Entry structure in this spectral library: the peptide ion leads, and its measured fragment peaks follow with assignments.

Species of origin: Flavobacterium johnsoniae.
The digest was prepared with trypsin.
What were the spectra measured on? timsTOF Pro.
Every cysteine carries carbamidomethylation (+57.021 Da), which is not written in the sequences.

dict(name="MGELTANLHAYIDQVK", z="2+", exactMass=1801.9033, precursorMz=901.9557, peak_list=[
    (245.076, 4),
    (300.159, 2),
    (316.152, 2),
    (318.107, 4, "b3"),
    (319.104, 3),
    (319.118, 2),
    (358.182, 2),
    (359.148, 1),
    (401.221, 2),
    (472.241, 3, "y4-NH3"),
    (473.202, 1),
    (489.264, 2, "y4"),
    (498.275, 2),
    (505.256, 3),
    (514.226, 2, "b5-H2O"),
    (515.237, 3),
    (535.263, 2),
    (558.260, 2),
    (567.234, 2),
    (575.276, 2),
    (579.313, 2),
    (586.251, 2),
    (586.278, 2),
    (591.269, 2),
    (603.280, 4, "b6"),
    (651.378, 1),
    (687.367, 5),
    (697.332, 2),
    (717.323, 2, "b7"),
    (718.336, 4),
    (721.409, 2),
    (742.059, 2),
    (743.409, 2, "y13 2+"),
    (743.923, 2),
    (744.913, 2),
    (765.405, 3, "y6"),
    (766.413, 4),
    (779.376, 2, "b14 2+"),
    (798.389, 2),
    (815.912, 3),
    (830.404, 1, "b8"),
    (869.424, 2),
    (905.281, 3),
    (932.468, 2),
    (940.473, 1),
    (968.475, 2),
    (973.512, 4, "y8"),
    (986.496, 2),
    (989.497, 1),
    (1010.511, 4, "a10"),
    (1038.515, 5, "b10"),
    (1054.550, 1),
    (1087.597, 1),
    (1120.051, 1),
    (1120.504, 4),
    (1202.640, 2),
    (1271.670, 5, "y11"),
    (1314.655, 1, "b12"),
    (1315.895, 2),
    (1316.665, 2),
    (1429.674, 1, "b13"),
    (1672.855, 4),
    (1785.891, 10),
    (1802.913, 100, "precursor")
])
Conf.: almost certain

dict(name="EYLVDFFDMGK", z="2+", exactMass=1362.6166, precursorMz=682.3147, peak_list=[
    (204.134, 21, "y2"),
    (293.117, 26, "b2"),
    (325.183, 12),
    (335.173, 31, "y3"),
    (388.182, 26, "b3-H2O"),
    (475.254, 12, "int LVDF"),
    (505.260, 41, "b4"),
    (526.202, 19),
    (563.190, 27),
    (565.300, 23),
    (565.319, 18),
    (577.367, 19),
    (625.266, 13),
    (628.346, 21),
    (634.283, 27),
    (644.304, 20),
    (679.310, 15),
    (688.316, 12),
    (728.230, 8),
    (739.356, 19),
    (744.339, 36, "y6"),
    (859.360, 100, "y7"),
    (860.390, 10),
    (875.383, 19),
    (879.473, 12),
    (896.417, 19, "b7-H2O"),
    (900.000, 19),
    (926.448, 18),
    (936.466, 12),
    (942.140, 13),
    (949.522, 10),
    (958.429, 20, "y8"),
    (959.447, 21),
    (982.481, 24),
    (1064.591, 17),
    (1071.525, 17, "y9"),
    (1072.516, 12),
    (1104.504, 22),
    (1162.546, 15),
    (1253.512, 17)
])
Conf.: almost certain

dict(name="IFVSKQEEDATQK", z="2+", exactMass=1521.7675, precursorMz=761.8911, peak_list=[
    (233.166, 1, "a2"),
    (262.164, 2),
    (360.226, 1, "b3"),
    (376.222, 3, "y3"),
    (402.237, 2),
    (447.254, 2, "b4"),
    (531.267, 2),
    (560.357, 1),
    (562.274, 2, "y5"),
    (565.252, 1),
    (575.352, 2, "b5"),
    (582.276, 4, "y10 2+"),
    (632.816, 3),
    (656.301, 1),
    (658.392, 2),
    (682.289, 2),
    (686.398, 2, "b6-NH3"),
    (701.344, 2),
    (703.417, 2, "b6"),
    (704.408, 2),
    (705.859, 6),
    (754.382, 3),
    (759.841, 1),
    (763.805, 2),
    (773.565, 1),
    (820.378, 5, "y7"),
    (828.329, 2),
    (832.464, 1, "b7"),
    (932.401, 1),
    (948.433, 7, "y8"),
    (949.425, 2),
    (1076.531, 9, "b9"),
    (1098.507, 1),
    (1130.548, 1, "b10-NH3"),
    (1146.535, 2, "y10-NH3"),
    (1147.573, 2, "b10"),
    (1149.555, 1),
    (1163.550, 5, "y10"),
    (1250.644, 1),
    (1262.600, 2, "y11"),
    (1282.648, 2),
    (1522.778, 100, "precursor"),
    (1524.789, 21)
])
Conf.: almost certain

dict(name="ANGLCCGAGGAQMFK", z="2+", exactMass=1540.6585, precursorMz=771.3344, peak_list=[
    (294.181, 5, "y2"),
    (308.999, 4),
    (310.186, 7),
    (311.171, 7),
    (312.128, 6),
    (321.150, 5),
    (328.197, 13, "a4"),
    (356.189, 4, "b4"),
    (357.197, 5),
    (361.059, 5),
    (371.166, 4),
    (378.096, 5),
    (399.238, 5),
    (445.190, 5, "int NGLC"),
    (471.196, 10),
    (482.169, 5),
    (484.097, 5),
    (498.211, 6, "b5-H2O"),
    (534.220, 4),
    (550.233, 5),
    (553.283, 4, "y4"),
    (555.222, 4),
    (568.237, 4),
    (574.141, 6),
    (589.234, 5),
    (590.719, 6),
    (625.314, 4),
    (649.262, 4),
    (679.240, 4),
    (680.293, 6),
    (681.342, 4, "y6"),
    (683.352, 4),
    (717.179, 5),
    (718.252, 4),
    (725.318, 4),
    (726.287, 5),
    (733.289, 5, "b7"),
    (736.007, 7),
    (737.321, 5),
    (738.361, 24, "y7"),
    (740.362, 17),
    (754.312, 6),
    (754.338, 5),
    (759.343, 4),
    (761.830, 16),
    (764.825, 6),
    (805.309, 7),
    (809.398, 16, "y8"),
    (818.315, 5),
    (843.329, 8, "b9-H2O"),
    (861.328, 4, "b9"),
    (866.423, 16, "y9"),
    (867.419, 17, "y9 isotope"),
    (876.301, 4),
    (991.556, 4),
    (1026.376, 5),
    (1026.452, 25, "y10"),
    (1027.443, 13),
    (1076.991, 5),
    (1088.568, 4),
    (1117.452, 6, "b12"),
    (1186.477, 28, "y11"),
    (1524.663, 16),
    (1541.662, 100, "precursor")
])
Conf.: almost certain